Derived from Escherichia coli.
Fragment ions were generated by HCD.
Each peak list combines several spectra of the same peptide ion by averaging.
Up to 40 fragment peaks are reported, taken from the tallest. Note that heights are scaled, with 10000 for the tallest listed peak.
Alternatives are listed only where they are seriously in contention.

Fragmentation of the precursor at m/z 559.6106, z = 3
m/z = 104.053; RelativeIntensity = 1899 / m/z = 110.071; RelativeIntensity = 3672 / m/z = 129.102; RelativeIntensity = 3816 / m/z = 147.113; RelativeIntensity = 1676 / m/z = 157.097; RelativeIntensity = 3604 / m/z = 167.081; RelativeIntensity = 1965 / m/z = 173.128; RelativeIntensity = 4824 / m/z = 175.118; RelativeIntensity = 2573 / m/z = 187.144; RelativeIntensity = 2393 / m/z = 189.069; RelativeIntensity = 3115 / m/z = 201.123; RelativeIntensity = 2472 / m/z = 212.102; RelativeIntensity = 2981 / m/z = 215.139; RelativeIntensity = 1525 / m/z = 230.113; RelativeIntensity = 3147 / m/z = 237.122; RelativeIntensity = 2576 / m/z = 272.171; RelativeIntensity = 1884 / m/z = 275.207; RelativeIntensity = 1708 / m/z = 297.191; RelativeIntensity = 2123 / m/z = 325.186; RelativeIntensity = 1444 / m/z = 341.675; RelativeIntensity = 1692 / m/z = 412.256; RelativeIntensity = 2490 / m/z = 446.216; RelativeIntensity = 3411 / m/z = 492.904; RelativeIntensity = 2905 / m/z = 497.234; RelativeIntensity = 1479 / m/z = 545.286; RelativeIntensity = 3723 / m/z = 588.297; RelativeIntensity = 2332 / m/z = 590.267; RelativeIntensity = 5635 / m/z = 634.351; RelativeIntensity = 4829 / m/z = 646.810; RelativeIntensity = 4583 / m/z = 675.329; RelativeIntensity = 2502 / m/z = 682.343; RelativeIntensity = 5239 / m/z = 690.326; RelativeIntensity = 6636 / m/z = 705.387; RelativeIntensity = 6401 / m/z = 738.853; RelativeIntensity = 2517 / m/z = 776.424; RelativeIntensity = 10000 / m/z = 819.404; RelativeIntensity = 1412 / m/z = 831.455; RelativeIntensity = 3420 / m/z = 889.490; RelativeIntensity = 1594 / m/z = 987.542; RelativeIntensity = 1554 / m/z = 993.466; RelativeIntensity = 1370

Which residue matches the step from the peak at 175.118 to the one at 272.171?
The gap is 97.053, which matches proline (P), residue mass 97.053.

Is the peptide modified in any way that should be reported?
Yes, this peptide carries propionamide on C13.

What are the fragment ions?
175.118 y1 +R, 272.171 y2 +P, 446.216 y3 +C[Propionamide], 545.286 y4 +V, 682.343 y5 +H, 341.675 y5++, 819.404 y6 +H, 993.466 y8 +SS, 497.234 y8++, 590.267 y10++ +GE, 646.810 y11++ +L, 690.326 y12++ +S, 738.853 y13++ +P, 492.904 y13+++, 201.123 b2 +LS, 173.128 a2, 110.071 immonium H

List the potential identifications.
LSPSLGESSHHVC[Propionamide]PR
Conf.: very high